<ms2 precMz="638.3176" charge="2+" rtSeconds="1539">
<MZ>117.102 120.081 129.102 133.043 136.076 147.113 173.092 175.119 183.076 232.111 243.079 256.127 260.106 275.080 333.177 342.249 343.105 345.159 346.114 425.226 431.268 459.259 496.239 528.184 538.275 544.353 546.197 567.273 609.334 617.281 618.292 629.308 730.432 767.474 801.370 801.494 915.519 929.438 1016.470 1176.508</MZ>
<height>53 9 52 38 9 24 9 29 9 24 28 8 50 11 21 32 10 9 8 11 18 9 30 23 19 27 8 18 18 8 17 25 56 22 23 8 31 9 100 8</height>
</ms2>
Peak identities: 175.119 = y1, 431.268 = y3, 544.353 = y4, 730.432 = y5, 915.519 = y7, 538.275 = y8 2+, 546.197 = b5, 183.076 = b2-H2O, 343.105 = b3-H2O, 528.184 = b5-H2O, 173.092 = a2, 629.308 = precursor-H2O 2+, 346.114 = int(AC(+57.02)N), 133.043 = immonium C(cam)
Suggested sequence: EAC(+57.02)NAWLQKR (confidence 99%)
Elemental formula: C54H86N18O16S
Calculated monoisotopic mass: 1274.6190 Da
Precursor error: +1.3 ppm
Bond coverage: 6 of 9
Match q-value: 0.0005
Organism: Homo sapiens
Neutral mass: 1274.621 Da
Order not shown by the fragments: E1-A2, N4-A5, Q8-K9

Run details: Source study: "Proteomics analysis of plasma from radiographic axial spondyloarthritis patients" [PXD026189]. The sample derives from Homo sapiens. Digestion was done with trypsin. The spectra were recorded on Q Exactive HF.